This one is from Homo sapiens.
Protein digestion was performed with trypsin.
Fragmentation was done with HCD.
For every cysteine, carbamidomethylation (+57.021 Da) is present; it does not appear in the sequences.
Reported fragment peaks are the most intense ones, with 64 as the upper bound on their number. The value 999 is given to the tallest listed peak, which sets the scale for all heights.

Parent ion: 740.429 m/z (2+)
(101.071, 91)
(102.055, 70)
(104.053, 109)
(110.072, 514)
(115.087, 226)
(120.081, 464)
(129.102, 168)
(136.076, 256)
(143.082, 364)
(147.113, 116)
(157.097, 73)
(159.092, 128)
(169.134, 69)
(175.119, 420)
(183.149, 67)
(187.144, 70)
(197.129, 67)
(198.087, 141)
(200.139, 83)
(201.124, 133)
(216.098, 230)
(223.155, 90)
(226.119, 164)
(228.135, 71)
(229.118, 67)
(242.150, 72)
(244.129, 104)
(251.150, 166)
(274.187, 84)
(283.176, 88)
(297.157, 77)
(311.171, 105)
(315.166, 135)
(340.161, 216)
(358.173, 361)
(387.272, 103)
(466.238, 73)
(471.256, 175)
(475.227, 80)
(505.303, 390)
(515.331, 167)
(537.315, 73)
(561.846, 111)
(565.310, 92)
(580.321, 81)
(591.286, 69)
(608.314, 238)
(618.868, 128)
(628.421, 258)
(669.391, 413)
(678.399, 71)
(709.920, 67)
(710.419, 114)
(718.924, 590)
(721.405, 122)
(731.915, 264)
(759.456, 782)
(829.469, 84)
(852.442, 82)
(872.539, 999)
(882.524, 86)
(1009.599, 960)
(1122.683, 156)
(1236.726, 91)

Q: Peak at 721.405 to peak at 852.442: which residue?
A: The residue matching the gap of 131.037 is methionine (M), residue mass 131.040.

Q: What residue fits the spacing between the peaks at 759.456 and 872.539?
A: Measured gap 113.083 versus residue mass 113.084: a match to leucine or isoleucine (L/I).

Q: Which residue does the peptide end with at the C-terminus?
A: Arginine, i.e. R.

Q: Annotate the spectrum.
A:
175.119	y1
274.187	y2
387.272	y3
515.331	y4
628.421	y5
759.456	y6
872.539	y7
1009.599	y8
505.303	y8++
1122.683	y9
561.846	y9++
1236.726	y10
618.868	y10++
669.391	y11++
143.082	b1
244.129	b2
358.173	b3
471.256	b4
608.314	b5
721.405	b6
852.442	b7
226.119	b2-H2O
340.161	b3-H2O
591.286	b5-NH3
115.087	a1
580.321	a5
731.915	precursor-NH3++
198.087	int TN-H2O
200.139	int NL-CO
216.098	int TN
223.155	int LH-CO
228.135	int NL
242.150	int LQ
251.150	int LH
466.238	int TNLH
101.071	immonium Q
104.053	immonium M
110.072	immonium H

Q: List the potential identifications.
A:
1. [+43.0058]-VTNLHLMLQLVR (near certain)

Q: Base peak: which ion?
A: For m/z 872.539, the assignment is y7: the last 7 residues (LMLQLVR), charge 1+.

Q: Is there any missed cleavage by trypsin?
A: Zero.

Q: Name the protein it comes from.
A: General vesicular transport factor p115 (USO1, O60763), residues 277 to 288.

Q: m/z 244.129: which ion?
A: The identity of the m/z 244.129 peak is b2: the first 2 residues (VT), charge 1+.